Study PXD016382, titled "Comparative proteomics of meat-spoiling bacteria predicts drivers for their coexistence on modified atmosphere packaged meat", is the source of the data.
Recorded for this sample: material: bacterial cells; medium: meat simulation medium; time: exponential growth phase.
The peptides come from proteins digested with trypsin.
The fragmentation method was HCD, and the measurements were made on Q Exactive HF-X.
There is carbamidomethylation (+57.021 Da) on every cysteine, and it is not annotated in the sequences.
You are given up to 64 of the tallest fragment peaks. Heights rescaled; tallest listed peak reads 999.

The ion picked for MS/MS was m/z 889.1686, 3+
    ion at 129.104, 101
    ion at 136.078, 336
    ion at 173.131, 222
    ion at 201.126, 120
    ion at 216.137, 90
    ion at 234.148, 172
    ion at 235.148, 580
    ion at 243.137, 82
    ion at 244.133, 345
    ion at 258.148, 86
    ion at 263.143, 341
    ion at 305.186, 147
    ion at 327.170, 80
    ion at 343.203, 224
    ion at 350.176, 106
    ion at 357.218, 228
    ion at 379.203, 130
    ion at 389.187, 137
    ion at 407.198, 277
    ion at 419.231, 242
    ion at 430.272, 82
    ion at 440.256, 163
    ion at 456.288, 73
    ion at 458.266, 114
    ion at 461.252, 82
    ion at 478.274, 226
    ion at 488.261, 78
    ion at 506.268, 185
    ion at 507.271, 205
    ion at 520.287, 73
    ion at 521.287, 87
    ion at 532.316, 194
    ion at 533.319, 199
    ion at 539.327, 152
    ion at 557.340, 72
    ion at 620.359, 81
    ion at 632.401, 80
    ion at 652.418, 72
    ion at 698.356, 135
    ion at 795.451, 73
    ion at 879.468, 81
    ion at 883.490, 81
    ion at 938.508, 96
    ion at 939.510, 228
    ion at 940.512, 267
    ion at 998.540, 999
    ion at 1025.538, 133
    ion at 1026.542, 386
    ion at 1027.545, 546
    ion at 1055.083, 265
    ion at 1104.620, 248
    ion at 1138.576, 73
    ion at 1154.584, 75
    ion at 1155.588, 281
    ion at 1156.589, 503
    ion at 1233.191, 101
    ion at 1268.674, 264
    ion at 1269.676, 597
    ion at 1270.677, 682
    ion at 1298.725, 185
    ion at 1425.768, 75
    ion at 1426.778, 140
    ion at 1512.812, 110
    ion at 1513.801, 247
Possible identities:
#1 TVSGIVLPGSAQEKPQTGTIIAVGEGR | 60%
#2 other | 40%
Fragment matches: 1298.725: y13 | 998.540: y20 2+ | 1055.083: y21 2+ +L | 1104.620: y22 2+ +V | 1233.191: y25 2+ +SGI | 201.126: b2 +TV | 458.266: b5 +SGI | 557.340: b6 +V | 478.274: y10-NH3 2+ | 327.170: b4-H2O | 440.256: b5-H2O | 539.327: b6-H2O | 652.418: b7-H2O | 173.131: a2 | 430.272: a5 | 883.490: prec-NH3 3+ | 244.133: internal VSG | 258.148: internal SGI | 357.218: internal VSGI